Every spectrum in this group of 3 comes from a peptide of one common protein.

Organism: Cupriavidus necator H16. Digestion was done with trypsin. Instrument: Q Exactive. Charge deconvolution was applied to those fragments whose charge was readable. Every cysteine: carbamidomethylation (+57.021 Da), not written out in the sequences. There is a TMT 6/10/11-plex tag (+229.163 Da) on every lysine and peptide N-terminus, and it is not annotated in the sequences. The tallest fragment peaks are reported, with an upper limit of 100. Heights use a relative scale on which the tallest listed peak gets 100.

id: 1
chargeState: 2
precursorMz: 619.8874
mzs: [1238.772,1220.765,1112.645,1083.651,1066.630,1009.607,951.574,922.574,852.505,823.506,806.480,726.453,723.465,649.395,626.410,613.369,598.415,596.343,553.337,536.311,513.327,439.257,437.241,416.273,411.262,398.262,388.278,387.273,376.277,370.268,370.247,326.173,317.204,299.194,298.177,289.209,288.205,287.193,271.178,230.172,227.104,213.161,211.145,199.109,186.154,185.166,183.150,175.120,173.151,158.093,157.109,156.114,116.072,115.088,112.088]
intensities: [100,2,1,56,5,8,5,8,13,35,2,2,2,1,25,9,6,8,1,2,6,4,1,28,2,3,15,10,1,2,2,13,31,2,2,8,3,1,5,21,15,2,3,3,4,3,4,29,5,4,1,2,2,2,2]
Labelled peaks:
y1	175.120
y2	288.205
y3	387.273
y5	613.369
y6	726.453
y7	823.506
y8	922.574
b1	317.204
b2	416.273
b3	513.327
b4	626.410
b5	723.465
b6	852.505
b7	951.574
y1-H2O	157.109
y1-NH3	158.093
y2-NH3	271.178
y3-NH3	370.247
y5-NH3	596.343
y7-NH3	806.480
b2-H2O	398.262
a1	289.209
a2	388.278
a4	598.415
precursor	1238.772
internal PI-CO	183.150
internal VI-CO	185.166
internal PE-CO	199.109
internal PI	211.145
internal VI	213.161
internal PE	227.104
internal PEV	326.173
internal PIPE	437.241
internal IPEV	439.257
internal PIPEV	536.311
internal PIPEVI	649.395
immonium R-NH3	112.088
tag ion	230.172
Candidate peptides: {"SVPIPEVIR": 0.99}

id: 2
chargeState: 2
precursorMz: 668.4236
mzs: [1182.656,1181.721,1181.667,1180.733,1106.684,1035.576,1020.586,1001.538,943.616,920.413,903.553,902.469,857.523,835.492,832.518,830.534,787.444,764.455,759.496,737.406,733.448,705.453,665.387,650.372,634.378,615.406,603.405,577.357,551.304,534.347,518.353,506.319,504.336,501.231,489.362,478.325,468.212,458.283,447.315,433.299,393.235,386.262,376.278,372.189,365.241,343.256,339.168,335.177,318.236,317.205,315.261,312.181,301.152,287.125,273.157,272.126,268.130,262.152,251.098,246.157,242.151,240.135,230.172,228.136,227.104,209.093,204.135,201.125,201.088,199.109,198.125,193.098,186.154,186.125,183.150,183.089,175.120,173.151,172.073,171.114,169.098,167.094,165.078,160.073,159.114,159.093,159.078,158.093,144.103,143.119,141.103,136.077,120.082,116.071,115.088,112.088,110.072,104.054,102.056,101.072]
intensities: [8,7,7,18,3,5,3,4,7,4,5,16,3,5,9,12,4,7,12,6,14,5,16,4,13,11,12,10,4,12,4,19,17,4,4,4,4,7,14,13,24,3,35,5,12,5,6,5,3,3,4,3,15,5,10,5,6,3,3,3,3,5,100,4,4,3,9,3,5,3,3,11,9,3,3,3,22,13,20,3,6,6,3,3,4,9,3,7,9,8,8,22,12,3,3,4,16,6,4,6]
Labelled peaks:
y1	376.278
y2	433.299
y3	504.336
y4	603.405
y6	759.496
y7	830.534
y8	943.616
b1	393.235
b2	506.319
b3	577.357
b4	634.378
b5	733.448
b6	832.518
b7	903.553
a1	365.241
a2	478.325
a5	705.453
internal AGV	228.136
internal LAG	242.151
immonium Y	136.077
tag ion	230.172
Candidate peptides: {"YLAGVVAGK": 0.99}

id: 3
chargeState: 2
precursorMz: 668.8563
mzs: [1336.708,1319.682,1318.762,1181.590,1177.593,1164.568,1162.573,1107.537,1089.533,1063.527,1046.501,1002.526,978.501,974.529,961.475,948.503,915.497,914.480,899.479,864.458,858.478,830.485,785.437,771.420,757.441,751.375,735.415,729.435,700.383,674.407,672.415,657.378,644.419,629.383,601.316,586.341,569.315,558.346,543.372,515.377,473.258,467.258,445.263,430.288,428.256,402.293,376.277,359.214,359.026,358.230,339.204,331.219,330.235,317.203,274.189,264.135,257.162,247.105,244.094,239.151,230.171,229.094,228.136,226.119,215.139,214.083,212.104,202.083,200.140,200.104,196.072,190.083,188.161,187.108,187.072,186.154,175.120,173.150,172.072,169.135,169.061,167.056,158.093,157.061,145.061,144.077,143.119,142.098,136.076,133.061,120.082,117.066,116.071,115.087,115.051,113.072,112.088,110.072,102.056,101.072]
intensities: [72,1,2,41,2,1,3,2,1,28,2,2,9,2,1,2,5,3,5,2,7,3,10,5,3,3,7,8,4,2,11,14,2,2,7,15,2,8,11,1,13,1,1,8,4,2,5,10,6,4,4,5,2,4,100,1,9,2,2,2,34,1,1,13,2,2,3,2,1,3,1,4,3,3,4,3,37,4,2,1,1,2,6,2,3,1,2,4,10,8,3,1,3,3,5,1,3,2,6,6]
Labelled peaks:
y1	175.120
y2	274.189
y6	751.375
y7	864.458
y8	978.501
b1	359.214
b2	473.258
b3	586.341
b4	657.378
b5	785.437
b6	948.503
b7	1063.527
y1-NH3	158.093
y2-NH3	257.162
y8-NH3	961.475
b3-NH3	569.315
b7-NH3	1046.501
a1	331.219
a2	445.263
a3	558.346
a4	629.383
a5	757.441
precursor	1336.708
internal AQ	200.104
internal NL-CO	200.140
internal NL	228.136
immonium Q	101.072
immonium E	102.056
immonium R-NH3	112.088
immonium Y	136.076
tag ion	230.171
Candidate peptides: {"ENLAQYDVR": 0.99}

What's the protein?
ABC-type transporter, periplasmic component (H16_A0935, Q0KD40).

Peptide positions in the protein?
ENLAQYDVR (147-155), YLAGVVAGK (161-169), SVPIPEVIR (181-189).

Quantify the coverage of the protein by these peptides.
7%, that is 27 of 381 residues.